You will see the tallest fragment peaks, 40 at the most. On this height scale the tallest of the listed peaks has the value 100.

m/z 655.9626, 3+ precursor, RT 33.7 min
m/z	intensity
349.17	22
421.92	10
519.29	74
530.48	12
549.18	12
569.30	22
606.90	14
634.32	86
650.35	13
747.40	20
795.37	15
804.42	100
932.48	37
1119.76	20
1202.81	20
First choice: VGSNNESWC(cam)QGLDGLSSR
Confidence: 90%
Modified residues: carbamidomethylation on C9
Calculated mass: 1964.8647 Da
Mass error: +0.7 ppm
Order not shown by the fragments: V1-C9, G14-R18
Explained peaks: 519.29: y5+, 634.32: y6+, 747.40: y7+, 804.42: y8+, 932.48: y9+

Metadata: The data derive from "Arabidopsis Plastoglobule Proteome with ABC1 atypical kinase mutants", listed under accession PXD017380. organism=Arabidopsis thaliana. Experimental condition: strain: Col-0; time: 2.5 weeks growth; medium: soil, 16 hour photoperiod. Proteins were subjected to digestion with trypsin. What were the spectra measured on? Q Exactive.